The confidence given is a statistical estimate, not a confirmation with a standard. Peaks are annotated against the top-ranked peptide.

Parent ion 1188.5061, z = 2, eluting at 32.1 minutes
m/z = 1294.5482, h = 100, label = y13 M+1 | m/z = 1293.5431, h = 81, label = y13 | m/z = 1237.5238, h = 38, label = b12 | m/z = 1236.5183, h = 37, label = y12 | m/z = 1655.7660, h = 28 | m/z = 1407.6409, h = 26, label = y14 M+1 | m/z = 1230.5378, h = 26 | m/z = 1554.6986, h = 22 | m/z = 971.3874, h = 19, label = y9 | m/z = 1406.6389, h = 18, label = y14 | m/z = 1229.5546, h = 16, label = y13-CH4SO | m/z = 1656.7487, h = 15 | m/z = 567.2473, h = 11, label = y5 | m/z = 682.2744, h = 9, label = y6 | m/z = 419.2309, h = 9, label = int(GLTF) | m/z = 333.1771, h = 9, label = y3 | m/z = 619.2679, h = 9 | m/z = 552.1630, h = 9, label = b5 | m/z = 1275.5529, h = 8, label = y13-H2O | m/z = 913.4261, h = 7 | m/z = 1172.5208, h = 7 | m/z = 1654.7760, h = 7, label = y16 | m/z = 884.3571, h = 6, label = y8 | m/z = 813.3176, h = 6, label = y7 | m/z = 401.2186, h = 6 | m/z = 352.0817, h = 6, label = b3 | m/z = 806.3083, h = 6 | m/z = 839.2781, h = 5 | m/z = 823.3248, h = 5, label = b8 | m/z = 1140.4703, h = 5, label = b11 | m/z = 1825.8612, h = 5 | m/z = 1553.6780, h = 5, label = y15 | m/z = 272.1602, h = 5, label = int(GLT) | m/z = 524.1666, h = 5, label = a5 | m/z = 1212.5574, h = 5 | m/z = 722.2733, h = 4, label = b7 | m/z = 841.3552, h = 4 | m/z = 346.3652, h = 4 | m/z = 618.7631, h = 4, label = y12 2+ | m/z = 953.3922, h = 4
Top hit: AC(triox)EAEGLTFIGPPASAMDSM(ox)GEK
Certainty: 85%
Next best: anything else, probability 15%
Modified residues: trioxidation on C2 and oxidation on M20
Calculated mass: 2374.9967 Da
Mass error: +0.4 ppm
Intensity explained: 74%
Protein match: Propionyl-CoA carboxylase, alpha subunit (pccA, Q1DDA2)
Protein's organism: Myxococcus xanthus
Neutral mass: 2374.998 Da
Order not shown by the fragments: A1-E3, A4-E5, G6-L7, P13-A14, S19-M20, G21-K23

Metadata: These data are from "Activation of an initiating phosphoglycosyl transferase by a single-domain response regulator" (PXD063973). Derived from Myxococcus xanthus DK 1622. Sample details: strain: DK1622 background; material: cells. Proteolytic enzyme: trypsin. The measurements used Orbitrap Exploris 480 as the mass spectrometer and HCD for fragmentation.